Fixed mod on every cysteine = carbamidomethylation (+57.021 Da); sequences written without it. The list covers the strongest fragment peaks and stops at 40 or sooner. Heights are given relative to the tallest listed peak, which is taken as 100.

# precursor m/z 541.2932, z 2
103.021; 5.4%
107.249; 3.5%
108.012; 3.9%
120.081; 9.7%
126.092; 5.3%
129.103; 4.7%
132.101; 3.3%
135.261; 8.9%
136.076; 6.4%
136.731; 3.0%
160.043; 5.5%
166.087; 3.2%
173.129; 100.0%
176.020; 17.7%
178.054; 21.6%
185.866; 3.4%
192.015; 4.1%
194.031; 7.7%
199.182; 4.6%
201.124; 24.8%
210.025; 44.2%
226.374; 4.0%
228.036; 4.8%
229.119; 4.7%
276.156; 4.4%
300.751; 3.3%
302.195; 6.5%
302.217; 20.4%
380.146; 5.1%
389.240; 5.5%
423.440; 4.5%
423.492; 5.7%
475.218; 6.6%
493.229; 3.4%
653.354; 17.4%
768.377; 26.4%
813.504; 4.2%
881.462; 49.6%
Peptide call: SIIDYTLEK
Reliability: almost certain
PTMs: none
Chemical formula: C49H80N10O17
Share of listed intensity explained: 54%
Observed mass: 1080.572 Da
Annotation:
103.021; 5.4% = ?
107.249; 3.5% = ?
108.012; 3.9% = ?
120.081; 9.7% = ?
126.092; 5.3% = ?
129.103; 4.7% = y1-18
132.101; 3.3% = ?
135.261; 8.9% = ?
136.076; 6.4% = imm. Y
136.731; 3.0% = ?
160.043; 5.5% = ?
166.087; 3.2% = ?
173.129; 100.0% = a2
176.020; 17.7% = ?
178.054; 21.6% = ?
185.866; 3.4% = ?
192.015; 4.1% = ?
194.031; 7.7% = ?
199.182; 4.6% = ?
201.124; 24.8% = b2
210.025; 44.2% = ?
226.374; 4.0% = ?
228.036; 4.8% = ?
229.119; 4.7% = int(ID)
276.156; 4.4% = y2
300.751; 3.3% = ?
302.195; 6.5% = ?
302.217; 20.4% = ?
380.146; 5.1% = int(DYT)
389.240; 5.5% = y3
423.440; 4.5% = ?
423.492; 5.7% = ?
475.218; 6.6% = ?
493.229; 3.4% = int(IDYT)
653.354; 17.4% = y5
768.377; 26.4% = y6
813.504; 4.2% = ?
881.462; 49.6% = y7

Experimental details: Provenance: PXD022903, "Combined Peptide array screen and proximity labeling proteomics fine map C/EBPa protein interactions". Organism of origin: Homo sapiens. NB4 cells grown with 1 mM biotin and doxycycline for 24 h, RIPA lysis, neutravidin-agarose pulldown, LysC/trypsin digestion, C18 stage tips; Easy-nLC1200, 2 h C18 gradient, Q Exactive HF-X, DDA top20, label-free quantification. Sample conditions: strain: NB4; material: cells; extract: neutravidin pulldown of biotinylated proteins; method: BioID, label-free DDA, Q Exactive HF-X. The protease used was trypsin. Fragmented by HCD.